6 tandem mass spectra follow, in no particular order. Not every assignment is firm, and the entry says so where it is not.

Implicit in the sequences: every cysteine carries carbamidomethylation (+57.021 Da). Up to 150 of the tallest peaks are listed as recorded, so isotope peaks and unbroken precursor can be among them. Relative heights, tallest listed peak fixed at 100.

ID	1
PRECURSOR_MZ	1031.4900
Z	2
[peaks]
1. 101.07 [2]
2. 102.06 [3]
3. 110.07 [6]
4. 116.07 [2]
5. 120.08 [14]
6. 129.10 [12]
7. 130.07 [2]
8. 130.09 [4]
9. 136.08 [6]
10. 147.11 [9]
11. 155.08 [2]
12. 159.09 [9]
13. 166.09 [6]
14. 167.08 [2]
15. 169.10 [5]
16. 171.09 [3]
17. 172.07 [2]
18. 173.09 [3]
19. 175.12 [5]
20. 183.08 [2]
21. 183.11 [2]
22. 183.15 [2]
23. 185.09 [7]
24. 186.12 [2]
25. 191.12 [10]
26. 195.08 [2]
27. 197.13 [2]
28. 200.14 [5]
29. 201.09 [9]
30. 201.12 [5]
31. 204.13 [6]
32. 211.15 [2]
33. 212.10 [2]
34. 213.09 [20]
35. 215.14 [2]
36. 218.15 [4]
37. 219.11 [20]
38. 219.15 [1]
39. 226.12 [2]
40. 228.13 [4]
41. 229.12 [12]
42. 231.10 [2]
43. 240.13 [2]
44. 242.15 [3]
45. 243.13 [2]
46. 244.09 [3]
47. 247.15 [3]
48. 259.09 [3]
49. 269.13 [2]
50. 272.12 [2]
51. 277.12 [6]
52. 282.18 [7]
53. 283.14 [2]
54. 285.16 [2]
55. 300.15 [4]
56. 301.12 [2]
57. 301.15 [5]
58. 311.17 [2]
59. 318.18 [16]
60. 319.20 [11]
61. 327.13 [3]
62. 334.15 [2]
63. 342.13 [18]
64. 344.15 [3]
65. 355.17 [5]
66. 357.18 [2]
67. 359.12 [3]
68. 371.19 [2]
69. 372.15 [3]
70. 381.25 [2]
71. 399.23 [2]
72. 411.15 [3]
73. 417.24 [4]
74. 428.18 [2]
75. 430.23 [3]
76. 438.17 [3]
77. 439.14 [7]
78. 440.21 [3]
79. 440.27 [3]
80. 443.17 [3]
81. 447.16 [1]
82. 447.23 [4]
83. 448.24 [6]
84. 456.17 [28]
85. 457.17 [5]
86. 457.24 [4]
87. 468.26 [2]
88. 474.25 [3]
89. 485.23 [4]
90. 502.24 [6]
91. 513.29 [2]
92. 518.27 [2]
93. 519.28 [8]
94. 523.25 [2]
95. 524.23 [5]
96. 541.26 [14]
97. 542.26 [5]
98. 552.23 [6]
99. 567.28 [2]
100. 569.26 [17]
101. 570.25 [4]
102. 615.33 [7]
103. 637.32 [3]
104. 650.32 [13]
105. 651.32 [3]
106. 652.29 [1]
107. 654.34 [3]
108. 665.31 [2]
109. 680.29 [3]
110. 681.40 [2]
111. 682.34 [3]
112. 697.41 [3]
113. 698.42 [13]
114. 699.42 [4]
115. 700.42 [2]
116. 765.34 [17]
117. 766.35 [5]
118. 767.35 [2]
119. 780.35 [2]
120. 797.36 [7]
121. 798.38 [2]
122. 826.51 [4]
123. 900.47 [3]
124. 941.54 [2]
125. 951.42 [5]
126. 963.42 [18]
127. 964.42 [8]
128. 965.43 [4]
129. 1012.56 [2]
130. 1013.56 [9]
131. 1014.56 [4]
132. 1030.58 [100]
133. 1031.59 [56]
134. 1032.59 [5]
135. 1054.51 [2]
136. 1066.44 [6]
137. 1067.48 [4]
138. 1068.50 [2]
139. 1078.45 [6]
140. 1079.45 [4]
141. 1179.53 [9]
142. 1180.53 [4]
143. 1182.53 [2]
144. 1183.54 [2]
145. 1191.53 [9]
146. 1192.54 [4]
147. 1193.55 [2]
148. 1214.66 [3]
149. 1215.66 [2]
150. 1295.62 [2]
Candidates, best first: no peptide assigned

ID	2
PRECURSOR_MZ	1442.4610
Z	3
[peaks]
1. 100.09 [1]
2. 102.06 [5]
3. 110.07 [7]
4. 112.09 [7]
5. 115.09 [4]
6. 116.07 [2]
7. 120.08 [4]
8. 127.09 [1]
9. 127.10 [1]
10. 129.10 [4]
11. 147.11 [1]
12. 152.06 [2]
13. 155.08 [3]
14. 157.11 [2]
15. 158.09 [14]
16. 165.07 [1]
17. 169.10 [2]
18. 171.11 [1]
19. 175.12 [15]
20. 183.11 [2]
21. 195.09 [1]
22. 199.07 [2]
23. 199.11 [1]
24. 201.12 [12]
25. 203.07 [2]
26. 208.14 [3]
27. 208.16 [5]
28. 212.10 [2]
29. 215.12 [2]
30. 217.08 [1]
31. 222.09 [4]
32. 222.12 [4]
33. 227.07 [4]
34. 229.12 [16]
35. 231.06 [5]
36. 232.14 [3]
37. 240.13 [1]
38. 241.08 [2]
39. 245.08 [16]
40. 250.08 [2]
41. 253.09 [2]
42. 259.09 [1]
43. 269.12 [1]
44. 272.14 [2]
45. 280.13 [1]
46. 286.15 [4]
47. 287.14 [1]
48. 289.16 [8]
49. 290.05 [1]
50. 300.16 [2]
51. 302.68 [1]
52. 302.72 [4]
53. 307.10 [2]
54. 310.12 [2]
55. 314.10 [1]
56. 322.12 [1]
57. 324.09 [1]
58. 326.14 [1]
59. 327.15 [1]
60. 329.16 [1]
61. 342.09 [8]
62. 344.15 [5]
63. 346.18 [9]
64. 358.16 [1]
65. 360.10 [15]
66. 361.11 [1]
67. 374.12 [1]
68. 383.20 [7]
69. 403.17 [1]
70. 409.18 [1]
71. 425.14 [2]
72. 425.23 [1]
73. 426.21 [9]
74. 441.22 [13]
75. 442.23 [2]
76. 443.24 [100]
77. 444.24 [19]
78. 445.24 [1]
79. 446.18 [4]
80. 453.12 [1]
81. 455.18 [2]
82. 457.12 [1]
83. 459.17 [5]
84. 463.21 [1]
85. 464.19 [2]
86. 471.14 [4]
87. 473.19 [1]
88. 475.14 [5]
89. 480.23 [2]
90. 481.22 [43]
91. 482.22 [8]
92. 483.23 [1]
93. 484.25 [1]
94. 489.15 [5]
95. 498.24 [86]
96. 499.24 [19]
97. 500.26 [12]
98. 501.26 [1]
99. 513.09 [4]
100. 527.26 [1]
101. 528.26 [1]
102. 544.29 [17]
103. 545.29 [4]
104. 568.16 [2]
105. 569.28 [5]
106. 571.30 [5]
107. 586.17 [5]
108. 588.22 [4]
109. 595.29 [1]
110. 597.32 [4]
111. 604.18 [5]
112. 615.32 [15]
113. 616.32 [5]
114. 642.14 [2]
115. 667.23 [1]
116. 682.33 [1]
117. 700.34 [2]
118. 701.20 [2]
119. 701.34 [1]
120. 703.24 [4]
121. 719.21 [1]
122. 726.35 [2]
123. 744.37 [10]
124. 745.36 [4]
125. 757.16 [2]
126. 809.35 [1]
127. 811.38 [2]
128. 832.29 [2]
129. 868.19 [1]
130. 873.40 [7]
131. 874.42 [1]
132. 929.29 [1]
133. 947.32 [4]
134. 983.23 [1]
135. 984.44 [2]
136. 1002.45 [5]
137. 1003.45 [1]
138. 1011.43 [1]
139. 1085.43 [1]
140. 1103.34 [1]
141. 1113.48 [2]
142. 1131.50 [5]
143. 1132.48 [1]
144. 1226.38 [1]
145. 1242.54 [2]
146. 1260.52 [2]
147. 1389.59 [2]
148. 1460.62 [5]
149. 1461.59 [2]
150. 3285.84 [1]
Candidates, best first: no peptide assigned

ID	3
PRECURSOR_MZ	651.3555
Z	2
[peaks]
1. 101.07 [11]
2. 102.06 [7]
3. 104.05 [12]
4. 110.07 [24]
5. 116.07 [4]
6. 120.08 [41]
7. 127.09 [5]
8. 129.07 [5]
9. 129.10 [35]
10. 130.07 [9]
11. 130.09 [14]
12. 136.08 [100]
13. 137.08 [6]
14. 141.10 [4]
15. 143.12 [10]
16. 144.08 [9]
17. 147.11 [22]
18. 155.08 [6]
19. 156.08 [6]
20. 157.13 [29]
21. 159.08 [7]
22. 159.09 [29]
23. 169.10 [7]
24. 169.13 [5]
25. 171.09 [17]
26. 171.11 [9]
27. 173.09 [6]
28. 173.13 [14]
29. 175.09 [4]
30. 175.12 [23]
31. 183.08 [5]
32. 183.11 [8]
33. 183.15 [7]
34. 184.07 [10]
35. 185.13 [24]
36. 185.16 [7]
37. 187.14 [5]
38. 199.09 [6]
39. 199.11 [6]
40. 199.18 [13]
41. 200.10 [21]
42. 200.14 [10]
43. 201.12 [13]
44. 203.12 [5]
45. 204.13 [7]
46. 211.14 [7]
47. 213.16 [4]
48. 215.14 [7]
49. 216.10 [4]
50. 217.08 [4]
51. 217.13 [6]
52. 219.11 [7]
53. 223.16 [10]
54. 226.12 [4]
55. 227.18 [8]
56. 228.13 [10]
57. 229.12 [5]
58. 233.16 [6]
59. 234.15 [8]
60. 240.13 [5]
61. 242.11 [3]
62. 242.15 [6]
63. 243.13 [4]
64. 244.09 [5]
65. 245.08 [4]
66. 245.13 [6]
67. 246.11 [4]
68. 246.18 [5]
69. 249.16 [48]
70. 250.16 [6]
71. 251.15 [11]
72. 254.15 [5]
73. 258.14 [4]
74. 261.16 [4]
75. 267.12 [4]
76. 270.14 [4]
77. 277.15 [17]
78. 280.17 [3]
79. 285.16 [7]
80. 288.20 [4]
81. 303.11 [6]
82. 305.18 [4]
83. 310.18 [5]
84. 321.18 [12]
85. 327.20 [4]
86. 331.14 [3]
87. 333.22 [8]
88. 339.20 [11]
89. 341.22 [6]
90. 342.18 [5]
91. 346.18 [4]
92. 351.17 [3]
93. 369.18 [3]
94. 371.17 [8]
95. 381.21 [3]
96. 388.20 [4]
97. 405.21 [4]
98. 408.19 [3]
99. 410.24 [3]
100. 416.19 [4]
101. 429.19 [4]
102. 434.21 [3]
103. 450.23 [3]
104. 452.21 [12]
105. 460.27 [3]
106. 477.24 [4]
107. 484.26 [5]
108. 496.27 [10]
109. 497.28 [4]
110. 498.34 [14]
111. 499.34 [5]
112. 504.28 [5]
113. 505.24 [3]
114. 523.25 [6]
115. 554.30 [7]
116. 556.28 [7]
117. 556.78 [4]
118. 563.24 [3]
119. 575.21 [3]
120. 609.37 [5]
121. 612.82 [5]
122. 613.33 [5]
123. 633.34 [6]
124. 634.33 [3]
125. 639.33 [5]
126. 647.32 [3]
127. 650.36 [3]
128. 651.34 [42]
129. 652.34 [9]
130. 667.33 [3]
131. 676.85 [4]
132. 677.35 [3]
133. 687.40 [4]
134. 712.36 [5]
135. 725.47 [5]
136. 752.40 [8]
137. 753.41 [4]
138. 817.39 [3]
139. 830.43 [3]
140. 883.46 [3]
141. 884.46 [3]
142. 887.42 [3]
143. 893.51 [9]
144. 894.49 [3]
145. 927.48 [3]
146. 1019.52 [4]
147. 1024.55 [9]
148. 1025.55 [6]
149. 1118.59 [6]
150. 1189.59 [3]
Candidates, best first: no peptide assigned

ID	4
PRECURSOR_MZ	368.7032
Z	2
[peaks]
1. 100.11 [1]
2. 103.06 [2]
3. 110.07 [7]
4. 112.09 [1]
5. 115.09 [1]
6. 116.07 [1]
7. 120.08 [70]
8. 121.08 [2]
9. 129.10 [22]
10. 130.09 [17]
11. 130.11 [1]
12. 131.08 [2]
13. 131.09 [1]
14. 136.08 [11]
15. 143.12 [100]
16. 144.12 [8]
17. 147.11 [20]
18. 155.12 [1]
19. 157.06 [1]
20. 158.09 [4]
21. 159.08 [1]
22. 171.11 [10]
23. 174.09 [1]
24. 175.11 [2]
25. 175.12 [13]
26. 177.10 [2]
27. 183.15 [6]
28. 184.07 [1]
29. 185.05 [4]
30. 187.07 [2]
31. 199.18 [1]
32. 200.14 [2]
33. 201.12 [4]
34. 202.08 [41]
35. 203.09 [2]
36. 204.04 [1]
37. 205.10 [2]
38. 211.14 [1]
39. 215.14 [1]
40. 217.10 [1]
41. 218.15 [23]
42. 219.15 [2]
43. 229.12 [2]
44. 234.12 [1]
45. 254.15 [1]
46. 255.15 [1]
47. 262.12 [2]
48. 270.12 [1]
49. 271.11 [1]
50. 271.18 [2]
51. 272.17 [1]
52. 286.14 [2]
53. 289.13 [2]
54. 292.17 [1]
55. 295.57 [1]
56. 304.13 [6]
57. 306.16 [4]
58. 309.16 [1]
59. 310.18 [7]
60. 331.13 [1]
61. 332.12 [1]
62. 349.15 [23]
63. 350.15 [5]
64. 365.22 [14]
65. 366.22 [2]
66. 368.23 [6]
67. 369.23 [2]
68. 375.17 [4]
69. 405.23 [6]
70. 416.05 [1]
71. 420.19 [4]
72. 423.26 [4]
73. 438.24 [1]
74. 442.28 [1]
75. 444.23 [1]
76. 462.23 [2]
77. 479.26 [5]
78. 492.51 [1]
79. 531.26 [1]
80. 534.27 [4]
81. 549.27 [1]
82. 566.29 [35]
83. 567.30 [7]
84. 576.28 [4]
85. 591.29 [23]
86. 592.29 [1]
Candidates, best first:
* GLSNFAK	probable, 85%
* none of these	outside chance, 15%
Error: +0.4 ppm; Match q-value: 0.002
Interpreted peaks:
  147.11 y1+
  218.15 y2+
  365.22 y3+
  479.26 y4+
  566.29 y5+
  171.11 b2+
  129.10 y1-H2O+
  130.09 y1-NH3+
  200.14 y2-H2O+
  201.12 y2-NH3+
  462.23 y4-NH3+
  549.27 y5-NH3+
  143.12 a2+
  174.09 internal SN-CO
  184.07 internal SN-H2O
  202.08 internal SN
  234.12 internal NF-CO
  262.12 internal NF
  349.15 internal SNF
  420.19 internal SNFA
  120.08 immonium F
  121.08 immonium F isotope
  130.11 y1-H2O+ isotope
  131.09 y1-NH3+ isotope
  144.12 a2+ isotope
  203.09 internal SN isotope
  219.15 y2+ isotope
  350.15 internal SNF isotope
  366.22 y3+ isotope
  567.30 y5+ isotope

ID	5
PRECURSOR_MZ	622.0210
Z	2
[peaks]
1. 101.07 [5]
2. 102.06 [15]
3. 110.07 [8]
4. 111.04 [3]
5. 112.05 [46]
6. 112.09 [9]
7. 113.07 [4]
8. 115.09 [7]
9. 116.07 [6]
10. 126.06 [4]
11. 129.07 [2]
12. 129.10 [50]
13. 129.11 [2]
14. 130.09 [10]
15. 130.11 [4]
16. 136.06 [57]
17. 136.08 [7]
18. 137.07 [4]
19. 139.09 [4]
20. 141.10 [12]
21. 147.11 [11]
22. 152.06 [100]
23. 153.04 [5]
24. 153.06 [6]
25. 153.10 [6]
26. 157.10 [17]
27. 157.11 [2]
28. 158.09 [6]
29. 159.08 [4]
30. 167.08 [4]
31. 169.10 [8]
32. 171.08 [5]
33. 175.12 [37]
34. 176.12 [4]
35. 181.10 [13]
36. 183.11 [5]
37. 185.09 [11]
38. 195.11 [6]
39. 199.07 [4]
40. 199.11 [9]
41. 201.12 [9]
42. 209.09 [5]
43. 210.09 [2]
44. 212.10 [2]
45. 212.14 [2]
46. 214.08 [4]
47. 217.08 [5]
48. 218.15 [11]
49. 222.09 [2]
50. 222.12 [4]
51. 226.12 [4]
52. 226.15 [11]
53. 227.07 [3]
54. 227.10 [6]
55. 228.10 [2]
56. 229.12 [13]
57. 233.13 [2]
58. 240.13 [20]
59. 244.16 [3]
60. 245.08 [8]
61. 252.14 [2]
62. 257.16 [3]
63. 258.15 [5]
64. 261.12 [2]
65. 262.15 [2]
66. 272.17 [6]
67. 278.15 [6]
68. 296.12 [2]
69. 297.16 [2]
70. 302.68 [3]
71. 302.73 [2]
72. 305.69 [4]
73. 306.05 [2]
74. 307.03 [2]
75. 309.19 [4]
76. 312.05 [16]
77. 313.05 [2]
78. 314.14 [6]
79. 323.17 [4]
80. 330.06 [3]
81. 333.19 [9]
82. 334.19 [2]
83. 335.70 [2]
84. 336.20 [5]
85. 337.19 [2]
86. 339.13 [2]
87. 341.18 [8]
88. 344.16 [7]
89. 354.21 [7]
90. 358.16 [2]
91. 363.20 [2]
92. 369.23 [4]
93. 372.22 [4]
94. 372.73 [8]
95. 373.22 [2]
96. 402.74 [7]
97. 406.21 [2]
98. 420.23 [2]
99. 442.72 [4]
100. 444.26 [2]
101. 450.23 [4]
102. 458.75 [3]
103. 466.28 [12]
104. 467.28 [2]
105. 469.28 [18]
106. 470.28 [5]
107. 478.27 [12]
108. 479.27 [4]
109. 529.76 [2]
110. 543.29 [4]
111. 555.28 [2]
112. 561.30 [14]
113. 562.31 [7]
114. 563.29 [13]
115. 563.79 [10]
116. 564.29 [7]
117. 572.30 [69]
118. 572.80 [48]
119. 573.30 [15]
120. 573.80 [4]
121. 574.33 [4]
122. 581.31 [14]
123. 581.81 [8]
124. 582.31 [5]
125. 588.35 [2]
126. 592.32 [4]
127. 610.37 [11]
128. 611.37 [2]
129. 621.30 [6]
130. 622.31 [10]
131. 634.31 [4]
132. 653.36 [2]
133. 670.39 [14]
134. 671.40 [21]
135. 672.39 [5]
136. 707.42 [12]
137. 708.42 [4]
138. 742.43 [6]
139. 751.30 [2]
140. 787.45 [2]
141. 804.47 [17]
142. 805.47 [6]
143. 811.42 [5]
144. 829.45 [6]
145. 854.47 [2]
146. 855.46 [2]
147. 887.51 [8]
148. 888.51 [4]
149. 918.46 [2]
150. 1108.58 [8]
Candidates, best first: not identified

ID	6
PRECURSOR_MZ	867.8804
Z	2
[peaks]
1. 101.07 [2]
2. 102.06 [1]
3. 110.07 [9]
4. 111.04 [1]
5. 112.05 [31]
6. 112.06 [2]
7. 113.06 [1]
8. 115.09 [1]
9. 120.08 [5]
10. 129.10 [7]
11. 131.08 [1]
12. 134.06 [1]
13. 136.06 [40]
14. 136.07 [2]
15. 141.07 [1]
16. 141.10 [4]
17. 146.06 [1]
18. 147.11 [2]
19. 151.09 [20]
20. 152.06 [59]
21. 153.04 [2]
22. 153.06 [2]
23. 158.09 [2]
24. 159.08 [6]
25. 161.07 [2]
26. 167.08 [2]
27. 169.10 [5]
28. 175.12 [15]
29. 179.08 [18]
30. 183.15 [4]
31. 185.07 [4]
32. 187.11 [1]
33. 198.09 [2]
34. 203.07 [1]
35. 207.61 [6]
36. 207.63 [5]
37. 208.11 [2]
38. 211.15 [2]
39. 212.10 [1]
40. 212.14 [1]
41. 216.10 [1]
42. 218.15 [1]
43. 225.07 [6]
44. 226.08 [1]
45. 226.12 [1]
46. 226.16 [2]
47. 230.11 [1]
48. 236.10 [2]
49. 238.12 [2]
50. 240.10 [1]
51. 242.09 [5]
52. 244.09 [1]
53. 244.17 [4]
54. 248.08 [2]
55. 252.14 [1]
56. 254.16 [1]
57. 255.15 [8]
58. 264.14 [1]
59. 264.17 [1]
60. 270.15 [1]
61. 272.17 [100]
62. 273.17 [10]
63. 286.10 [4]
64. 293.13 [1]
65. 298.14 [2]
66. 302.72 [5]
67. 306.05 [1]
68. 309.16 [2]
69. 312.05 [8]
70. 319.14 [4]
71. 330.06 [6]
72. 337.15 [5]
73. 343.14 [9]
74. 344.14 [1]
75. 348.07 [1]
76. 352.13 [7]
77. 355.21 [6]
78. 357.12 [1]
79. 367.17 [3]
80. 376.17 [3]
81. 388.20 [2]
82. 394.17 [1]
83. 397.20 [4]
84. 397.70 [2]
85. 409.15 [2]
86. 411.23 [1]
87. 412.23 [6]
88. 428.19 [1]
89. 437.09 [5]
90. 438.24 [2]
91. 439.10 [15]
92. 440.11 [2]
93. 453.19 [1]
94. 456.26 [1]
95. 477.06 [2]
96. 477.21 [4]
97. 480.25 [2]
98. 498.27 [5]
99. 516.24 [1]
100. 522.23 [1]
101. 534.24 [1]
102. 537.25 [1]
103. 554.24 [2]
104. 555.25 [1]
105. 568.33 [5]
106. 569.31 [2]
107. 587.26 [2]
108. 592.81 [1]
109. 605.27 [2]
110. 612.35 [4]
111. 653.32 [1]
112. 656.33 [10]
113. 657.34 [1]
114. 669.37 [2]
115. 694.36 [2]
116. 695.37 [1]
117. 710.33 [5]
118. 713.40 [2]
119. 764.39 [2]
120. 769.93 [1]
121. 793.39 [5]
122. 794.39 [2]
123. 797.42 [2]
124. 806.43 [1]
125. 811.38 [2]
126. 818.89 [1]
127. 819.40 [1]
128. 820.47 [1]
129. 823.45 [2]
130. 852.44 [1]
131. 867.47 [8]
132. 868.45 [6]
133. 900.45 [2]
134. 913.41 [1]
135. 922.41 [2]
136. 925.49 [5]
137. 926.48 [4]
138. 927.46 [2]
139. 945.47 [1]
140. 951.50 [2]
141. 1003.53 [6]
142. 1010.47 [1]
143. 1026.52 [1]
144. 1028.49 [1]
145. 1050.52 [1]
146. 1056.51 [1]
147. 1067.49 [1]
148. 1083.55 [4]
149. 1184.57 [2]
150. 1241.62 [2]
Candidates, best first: no reliable match

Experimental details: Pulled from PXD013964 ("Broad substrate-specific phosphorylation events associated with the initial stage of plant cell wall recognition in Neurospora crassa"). The specimen is from Neurospora crassa. Digestion was done with trypsin. Mass spectrometer: Q Exactive.